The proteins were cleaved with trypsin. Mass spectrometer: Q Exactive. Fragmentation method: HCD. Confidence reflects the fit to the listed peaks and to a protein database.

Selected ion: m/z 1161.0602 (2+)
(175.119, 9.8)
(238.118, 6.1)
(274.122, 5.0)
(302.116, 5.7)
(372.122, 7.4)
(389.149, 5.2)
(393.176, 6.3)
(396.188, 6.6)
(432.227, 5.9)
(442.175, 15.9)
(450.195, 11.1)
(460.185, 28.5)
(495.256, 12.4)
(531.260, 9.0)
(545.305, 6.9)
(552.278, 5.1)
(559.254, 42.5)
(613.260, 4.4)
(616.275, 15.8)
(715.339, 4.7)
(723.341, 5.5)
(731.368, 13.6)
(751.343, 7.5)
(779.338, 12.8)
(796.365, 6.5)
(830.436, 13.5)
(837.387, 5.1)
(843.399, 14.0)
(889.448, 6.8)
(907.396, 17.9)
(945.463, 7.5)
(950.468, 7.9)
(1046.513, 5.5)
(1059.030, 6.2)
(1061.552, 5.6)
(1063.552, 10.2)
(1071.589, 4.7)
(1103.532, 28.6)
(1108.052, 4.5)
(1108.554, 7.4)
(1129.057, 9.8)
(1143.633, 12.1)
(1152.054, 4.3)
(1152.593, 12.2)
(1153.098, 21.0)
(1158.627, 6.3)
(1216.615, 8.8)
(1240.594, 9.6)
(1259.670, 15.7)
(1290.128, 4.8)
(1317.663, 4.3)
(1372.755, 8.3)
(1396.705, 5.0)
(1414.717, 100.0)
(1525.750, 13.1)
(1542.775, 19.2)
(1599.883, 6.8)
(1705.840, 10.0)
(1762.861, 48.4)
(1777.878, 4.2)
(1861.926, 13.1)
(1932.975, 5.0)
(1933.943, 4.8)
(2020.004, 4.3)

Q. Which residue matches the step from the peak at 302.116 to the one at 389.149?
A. Between the peaks lies a gap of 87.033, matching serine (S), for which the residue mass is 87.032.

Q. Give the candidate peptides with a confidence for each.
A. (cam)-M(ox)PSAVGYQPTLGTDVGELQER 90%

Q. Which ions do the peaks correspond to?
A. 175.119 [y1] | 545.305 [y4] | 731.368 [y6] | 830.436 [y7] | 945.463 [y8] | 1046.513 [y9] | 1103.532 [y10] | 1216.615 [y11] | 1317.663 [y12] | 1414.717 [y13] | 1542.775 [y14] | 1705.840 [y15] | 1762.861 [y16] | 1861.926 [y17] | 1932.975 [y18] | 2020.004 [y19] | 1059.030 [y20^2+] | 302.116 [b2] | 389.149 [b3] | 460.185 [b4] | 559.254 [b5] | 616.275 [b6] | 779.338 [b7] | 907.396 [b8] | 1396.705 [y13-H2O] | 1525.750 [y14-NH3] | 238.118 [b2-CH4SO] | 396.188 [b4-CH4SO] | 442.175 [b4-H2O] | 495.256 [b5-CH4SO] | 552.278 [b6-CH4SO] | 715.339 [b7-CH4SO] | 843.399 [b8-CH4SO] | 274.122 [a2] | 531.260 [a5] | 751.343 [a7] | 1129.057 [precursor-CH4SO^2+] | 1152.054 [precursor-H2O^2+]